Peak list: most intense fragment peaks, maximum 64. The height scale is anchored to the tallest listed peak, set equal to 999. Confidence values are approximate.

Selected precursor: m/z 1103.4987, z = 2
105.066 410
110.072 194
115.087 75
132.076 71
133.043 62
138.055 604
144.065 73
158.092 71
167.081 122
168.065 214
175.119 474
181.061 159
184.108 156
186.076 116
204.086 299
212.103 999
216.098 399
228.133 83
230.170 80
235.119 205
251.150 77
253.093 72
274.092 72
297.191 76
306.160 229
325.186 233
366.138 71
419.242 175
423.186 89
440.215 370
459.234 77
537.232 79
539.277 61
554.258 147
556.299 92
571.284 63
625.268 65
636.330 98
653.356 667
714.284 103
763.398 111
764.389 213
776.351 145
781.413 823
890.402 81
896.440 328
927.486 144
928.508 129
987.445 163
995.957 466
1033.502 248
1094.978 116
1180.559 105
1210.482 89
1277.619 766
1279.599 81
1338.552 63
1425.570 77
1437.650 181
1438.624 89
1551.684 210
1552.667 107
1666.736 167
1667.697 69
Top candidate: SQPNLDNC[Carbamidomethyl]PFHDQPHLMR, near certain, 99%
Mods: carbamidomethylation on C8 | Molecular formula: C93H140N30O29S2 | Calculated monoisotopic mass: 2204.9844 Da | Precursor mass error: -0.7 ppm | Matched intensity: 72% | Bond coverage: 15 of 17
Ions assigned: 110.07 Imm-H, 133.04 Imm-C(cam), 158.09 y(1)-NH3, 175.12 y(1), 184.11 int. PN-CO, 212.10 int. PN, 216.10 b(2), 228.13 int. NL, 235.12 int. PH, 251.15 int. HL, 253.09 int. HD, 306.16 y(2), 325.19 int. PNL, 419.24 y(3), 440.22 int. PNLD, 539.28 y(4)-NH3, 554.26 int. PNLDN, 556.30 y(4), 625.27 int. PFHDQ, 636.33 y(5)-NH3, 653.36 y(5), 714.28 int. PNLDNC[Carbamidomethyl], 764.39 y(6)-NH3, 776.35 y(12)^2+, 781.41 y(6), 890.40 y(14)^2+, 896.44 y(7), 987.45 y(16)-NH3^2+, 995.96 y(16)^2+, 1033.50 y(8), 1094.98 p-NH3^2+, 1180.56 y(9), 1277.62 y(10), 1425.57 b(12), 1437.65 y(11), 1551.68 y(12), 1666.74 y(13)

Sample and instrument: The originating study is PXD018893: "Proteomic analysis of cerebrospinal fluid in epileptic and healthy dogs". Organism of origin: Canis lupus familiaris. The sample: material: cerebrospinal fluid. enzyme=trypsin. Instrument | Q Exactive Plus.